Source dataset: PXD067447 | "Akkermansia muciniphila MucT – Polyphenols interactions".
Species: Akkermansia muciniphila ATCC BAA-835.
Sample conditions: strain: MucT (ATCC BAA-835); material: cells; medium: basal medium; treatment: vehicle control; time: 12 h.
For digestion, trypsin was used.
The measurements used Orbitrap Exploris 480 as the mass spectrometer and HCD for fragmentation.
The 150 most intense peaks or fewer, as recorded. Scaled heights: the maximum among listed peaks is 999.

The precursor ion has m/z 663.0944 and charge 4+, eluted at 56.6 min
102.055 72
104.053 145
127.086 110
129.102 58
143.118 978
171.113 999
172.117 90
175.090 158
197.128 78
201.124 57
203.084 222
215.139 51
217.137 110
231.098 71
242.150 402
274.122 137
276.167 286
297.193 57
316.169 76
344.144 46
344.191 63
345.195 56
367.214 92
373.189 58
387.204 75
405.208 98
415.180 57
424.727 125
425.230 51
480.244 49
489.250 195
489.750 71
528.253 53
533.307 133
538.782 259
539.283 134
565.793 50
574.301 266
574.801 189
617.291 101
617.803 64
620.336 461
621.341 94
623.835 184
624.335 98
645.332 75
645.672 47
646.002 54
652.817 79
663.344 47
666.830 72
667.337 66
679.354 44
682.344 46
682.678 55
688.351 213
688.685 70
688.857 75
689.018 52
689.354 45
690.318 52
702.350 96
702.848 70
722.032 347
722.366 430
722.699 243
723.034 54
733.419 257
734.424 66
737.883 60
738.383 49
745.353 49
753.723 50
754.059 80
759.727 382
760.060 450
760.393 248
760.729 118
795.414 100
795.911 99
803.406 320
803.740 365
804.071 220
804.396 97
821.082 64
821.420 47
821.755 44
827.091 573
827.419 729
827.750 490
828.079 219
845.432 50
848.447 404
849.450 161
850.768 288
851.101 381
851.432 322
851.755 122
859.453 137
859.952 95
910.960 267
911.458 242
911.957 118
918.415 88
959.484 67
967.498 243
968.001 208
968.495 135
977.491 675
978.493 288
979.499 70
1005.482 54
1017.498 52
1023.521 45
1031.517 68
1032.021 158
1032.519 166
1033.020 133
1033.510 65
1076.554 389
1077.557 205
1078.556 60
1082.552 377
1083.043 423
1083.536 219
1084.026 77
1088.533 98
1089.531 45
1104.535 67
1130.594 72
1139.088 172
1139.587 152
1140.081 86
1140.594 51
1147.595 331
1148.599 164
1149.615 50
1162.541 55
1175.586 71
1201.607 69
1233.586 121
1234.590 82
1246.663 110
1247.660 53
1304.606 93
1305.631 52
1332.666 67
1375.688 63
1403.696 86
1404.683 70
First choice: VAAMLTELCKDVEVAVEDISKETR
Chance of being right: 0.99
Elemental formula: C112H193N29O40S2
Calculated mass: 2648.3401 Da
Precursor error: +3.2 ppm
Cleavages seen: 22 of 23
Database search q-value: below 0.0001
From protein: Transcriptional regulator, MarR family with acetyltransferase activity (Amuc_0834, B2UQD2)
Residues: 107-130
Order not fixed by the main ion series: T23-R24
Peak identities: y2 276.17 | y3 405.21 | y4 533.31 | y5 620.34 | y6 733.42 | y6(2+) 367.21 | y7 848.45 | y7(2+) 424.73 | y8 977.49 | y8(2+) 489.25 | y9 1076.55 | y9(2+) 538.78 | y10 1147.60 | y10(2+) 574.30 | y11 1246.66 | y11(2+) 623.84 | y12(2+) 688.35 | y13(2+) 737.88 | y14(2+) 795.41 | y15(2+) 859.45 | y16(2+) 910.96 | y17(2+) 967.50 | y17(3+) 645.33 | y18(2+) 1032.02 | y19(2+) 1082.55 | y19(3+) 722.03 | y20(2+) 1139.09 | y20(3+) 759.73 | y21(3+) 803.41 | y22(3+) 827.09 | y23(3+) 850.77 | b2 171.11 | b3 242.15 | b4 373.19 | b11 1175.59 | b13 1403.70 | b13(2+) 702.35 | y3-18 387.20 | y8-18 959.48 | y8-18(2+) 480.24 | y10-17(2+) 565.79 | y12-18(2+) 679.35 | a2 143.12 | a4 345.20 | a13 1375.69 | int. AM-28 175.09 | int. LT-18 197.13 | int. IS 201.12 | int. AM 203.08 | int. LT 215.14 | int. TE 231.10 | int. AAM 274.12 | int. AML 316.17 | int. DVE 344.14 | int. AVED 415.18 | Imm-E 102.06 | Imm-M 104.05 | b2 isotope 172.12 | y7(2+) isotope 425.23 | y8(2+) isotope 489.75 | y9(2+) isotope 539.28 | y10(2+) isotope 574.80 | y5 isotope 621.34 | y11(2+) isotope 624.34 | y17(3+) isotope 645.67 | y17(3+) 2nd isotope 646.00 | y12(2+) isotope 688.86 | y12(2+) 2nd isotope 689.35 | b13(2+) isotope 702.85 | y19(3+) isotope 722.37 | y19(3+) 2nd isotope 722.70 | y19(3+) 3rd isotope 723.03 | y6 isotope 734.42 | y13(2+) isotope 738.38 | y20(3+) isotope 760.06 | y20(3+) 2nd isotope 760.39 | y20(3+) 3rd isotope 760.73 | y14(2+) isotope 795.91 | y21(3+) isotope 803.74 | y21(3+) 2nd isotope 804.07 | y22(3+) isotope 827.42 | y22(3+) 2nd isotope 827.75 | y22(3+) 3rd isotope 828.08 | y7 isotope 849.45 | y23(3+) isotope 851.10 | y23(3+) 2nd isotope 851.43 | y15(2+) isotope 859.95 | y16(2+) isotope 911.46 | y16(2+) 2nd isotope 911.96 | y17(2+) isotope 968.00 | y17(2+) 2nd isotope 968.50 | y8 isotope 978.49 | y8 2nd isotope 979.50 | y18(2+) isotope 1032.52 | y18(2+) 2nd isotope 1033.02 | y9 isotope 1077.56 | y9 2nd isotope 1078.56 | y20(2+) isotope 1139.59 | y20(2+) 2nd isotope 1140.08 | y10 isotope 1148.60 | y11 isotope 1247.66